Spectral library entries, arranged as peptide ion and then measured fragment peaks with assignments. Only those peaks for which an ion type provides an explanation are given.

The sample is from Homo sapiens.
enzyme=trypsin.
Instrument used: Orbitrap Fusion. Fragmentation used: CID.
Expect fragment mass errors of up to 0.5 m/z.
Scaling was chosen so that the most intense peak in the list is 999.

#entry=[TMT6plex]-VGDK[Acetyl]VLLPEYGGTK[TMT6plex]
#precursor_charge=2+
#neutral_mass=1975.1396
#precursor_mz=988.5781
# m/z|Int.|Ion
329.27|52|b1+
376.26|58|y1+
501.24|504|b3+
534.24|38|y3+
591.33|131|y4+
643.42|49|a4+
671.36|255|b4+
742.39|106|a5+
754.50|343|y5+
770.36|495|b5+
771.30|37|b5+ 13C
855.60|105|a6+
883.50|999|y6+ or b6+
962.54|156|y7-H2O+
968.70|99|a7+
980.57|767|y7+
996.72|371|b7+
1093.83|388|y8+ or b8+
1206.82|393|y9+
1222.78|94|b9+
1305.89|131|y10+
1385.92|51|b10+
1475.98|433|y11+
1477.04|49|y11+ 13C
1590.91|36|y12+
1647.96|110|y13+
//
Conf.: 99%

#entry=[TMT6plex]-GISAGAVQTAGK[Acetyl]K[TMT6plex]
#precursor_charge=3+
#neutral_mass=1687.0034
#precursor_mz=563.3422
# m/z|Int.|Ion
273.84|29|y2++
337.85|53|y4++
376.33|470|y1+
388.35|77|y5++
393.37|133|b7++
400.37|29|b2+
452.26|93|y6++
468.13|101|y12+++
498.92|215|b9-H2O++
507.88|297|b9++
530.36|47|a4+
534.44|999|b10-H2O++
546.45|140|y2+
547.45|33|y2+ 13C
571.95|44|b11++
585.44|26|y3-H2O+
603.51|579|y3+
656.95|371|b12++
674.38|126|y4+
675.45|30|y4+ 13C
686.42|132|b6+
775.54|83|y5+
785.54|150|b7+
903.70|25|y6+
1014.64|24|b9+
1085.69|23|b10+
//
Conf.: 99%

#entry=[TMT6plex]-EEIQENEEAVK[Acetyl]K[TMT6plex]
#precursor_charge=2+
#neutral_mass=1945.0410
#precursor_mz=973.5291
# m/z|Int.|Ion
359.31|215|b1+ or y1-NH3+
376.33|701|y1+
460.34|212|a2+
488.22|999|b2+
546.34|995|y2+
547.27|395|y2+ 13C
601.23|448|b3+
602.29|193|b3+ 13C
645.42|328|y3+
716.56|510|y4+
729.34|607|b4+
730.35|341|b4+ 13C
845.63|835|y5+
846.59|267|y5+ 13C
858.39|706|b5+
859.42|267|b5+ 13C
957.43|367|y6-NH3+
1088.60|423|y7+
1101.55|244|b7+
1230.53|217|b8+
1301.68|328|b9+
1328.71|215|y9-NH3+
1345.70|447|y9+
1346.77|300|y9+ 13C
1400.77|271|b10+
//
Conf.: 99%

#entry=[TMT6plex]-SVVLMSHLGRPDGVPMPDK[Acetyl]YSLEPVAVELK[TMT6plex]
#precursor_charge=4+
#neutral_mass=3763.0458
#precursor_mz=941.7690
# m/z|Int.|Ion
376.30|79|y1+
489.30|70|y2+
618.31|135|y3+
619.41|25|y3+ 13C
717.48|91|y4+
718.49|24|y4+ 13C
761.50|62|b12++
788.42|89|y5+
789.48|40|y5+ 13C
818.05|153|b20+++
839.58|150|b14++
887.59|42|y6+
927.86|999|y23+++ or b23+++
930.01|30|y14++
953.98|90|b16++ or b24-H2O+++
983.57|40|b7+
984.72|472|y7+
985.79|121|y7+ 13C
993.23|220|b17-H2O++ or b25+++
1016.98|340|b26+++
1044.25|26|y16++
1092.71|225|b28+++
1113.59|91|y8+
1226.79|71|y9+
1391.31|330|y23++
//
Conf.: 99%